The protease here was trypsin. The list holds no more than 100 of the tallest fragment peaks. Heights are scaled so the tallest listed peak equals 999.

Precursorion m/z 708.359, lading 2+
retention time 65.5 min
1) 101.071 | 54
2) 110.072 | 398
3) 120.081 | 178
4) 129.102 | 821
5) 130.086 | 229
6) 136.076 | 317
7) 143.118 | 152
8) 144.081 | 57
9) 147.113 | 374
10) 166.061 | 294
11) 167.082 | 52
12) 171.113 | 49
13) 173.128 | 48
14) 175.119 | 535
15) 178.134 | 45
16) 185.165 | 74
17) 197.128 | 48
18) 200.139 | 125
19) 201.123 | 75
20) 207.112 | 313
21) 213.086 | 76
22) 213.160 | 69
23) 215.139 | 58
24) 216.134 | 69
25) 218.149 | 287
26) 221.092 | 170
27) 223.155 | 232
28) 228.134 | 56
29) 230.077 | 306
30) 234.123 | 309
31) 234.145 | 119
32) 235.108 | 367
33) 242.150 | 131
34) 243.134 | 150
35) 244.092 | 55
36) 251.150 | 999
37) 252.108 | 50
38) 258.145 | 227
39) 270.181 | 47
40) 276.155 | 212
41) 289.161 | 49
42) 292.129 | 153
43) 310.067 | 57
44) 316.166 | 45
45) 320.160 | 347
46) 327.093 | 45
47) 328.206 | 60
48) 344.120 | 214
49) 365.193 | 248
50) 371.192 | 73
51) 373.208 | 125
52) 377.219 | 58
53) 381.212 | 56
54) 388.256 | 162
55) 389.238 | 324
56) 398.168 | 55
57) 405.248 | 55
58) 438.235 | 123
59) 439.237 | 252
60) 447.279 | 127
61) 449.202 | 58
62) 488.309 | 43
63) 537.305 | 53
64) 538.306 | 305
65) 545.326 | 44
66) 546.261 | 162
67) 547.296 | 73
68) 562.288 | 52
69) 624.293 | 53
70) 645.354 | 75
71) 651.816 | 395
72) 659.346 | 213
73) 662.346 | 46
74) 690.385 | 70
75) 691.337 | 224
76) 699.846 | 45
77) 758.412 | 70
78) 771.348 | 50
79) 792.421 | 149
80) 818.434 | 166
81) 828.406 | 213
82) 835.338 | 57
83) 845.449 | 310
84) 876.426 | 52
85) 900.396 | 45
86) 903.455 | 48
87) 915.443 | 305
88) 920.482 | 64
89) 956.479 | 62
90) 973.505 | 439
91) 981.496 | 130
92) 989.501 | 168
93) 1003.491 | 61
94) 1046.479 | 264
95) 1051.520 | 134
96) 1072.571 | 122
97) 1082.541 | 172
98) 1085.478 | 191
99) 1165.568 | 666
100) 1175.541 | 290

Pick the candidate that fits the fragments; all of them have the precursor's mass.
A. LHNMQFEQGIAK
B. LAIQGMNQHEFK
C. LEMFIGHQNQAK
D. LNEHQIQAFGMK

Candidate A, LHNMQFEQGIAK.

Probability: 0.99
Assignments:
101.071 immonium Q
110.072 immonium H
120.081 immonium F
129.102 y1-H2O
130.086 y1-NH3
147.113 y1
200.139 y2-H2O
201.123 y2-NH3
218.149 y2
223.155 a2
242.150 GIA internal
251.150 b2
365.193 b3
388.256 y4
624.293 b5
645.354 y6
651.816 y11²⁺
699.846 precursor-NH3²⁺
771.348 b6
792.421 y7
900.396 b7
903.455 y8-NH3
920.482 y8
1051.520 y9
1085.478 b9
1165.568 y10